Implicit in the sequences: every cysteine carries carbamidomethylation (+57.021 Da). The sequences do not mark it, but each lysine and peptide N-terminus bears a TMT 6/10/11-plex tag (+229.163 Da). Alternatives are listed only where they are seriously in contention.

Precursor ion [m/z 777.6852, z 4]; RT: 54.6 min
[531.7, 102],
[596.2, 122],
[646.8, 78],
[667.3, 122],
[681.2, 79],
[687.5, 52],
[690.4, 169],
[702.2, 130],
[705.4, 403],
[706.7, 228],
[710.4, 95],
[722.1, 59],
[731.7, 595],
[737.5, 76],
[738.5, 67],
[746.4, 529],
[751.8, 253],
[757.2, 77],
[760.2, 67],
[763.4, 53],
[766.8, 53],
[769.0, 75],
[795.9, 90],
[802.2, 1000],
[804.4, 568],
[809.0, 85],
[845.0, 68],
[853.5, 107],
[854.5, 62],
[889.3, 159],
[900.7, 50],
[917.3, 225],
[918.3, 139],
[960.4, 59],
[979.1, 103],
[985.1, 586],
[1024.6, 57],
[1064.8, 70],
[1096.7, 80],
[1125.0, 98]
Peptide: ESKEEETSIDVAGKPN(deam)EVTK
Probability correct: 0.95
Could also be: nothing close
Calculated mass: 3106.7057 Da; Precursor mass error: +1.9 ppm; Matched intensity: 49%; Backbone bonds with an ion: 7 of 19; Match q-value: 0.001; From protein: Monocarboxylate transporter 1 (SLC16A1, P53985)
Peak identities:
- 531.7: b5^2
- 596.2: b6^2
- 687.5: y4-18
- 702.2: y9^2
- 705.4: y4
- 746.4: b9^2
- 751.8: y10^2
- 802.2: b16^3
- 804.4: b10^2
- 809.0: y11^2
- 853.5: b11^2
- 889.3: b12^2

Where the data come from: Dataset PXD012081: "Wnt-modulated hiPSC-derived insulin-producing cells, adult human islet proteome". The material is from Homo sapiens. Digestion: trypsin. Mass spectrometer Orbitrap Fusion, fragmentation CID. Expect fragment mass errors of up to 0.5 m/z.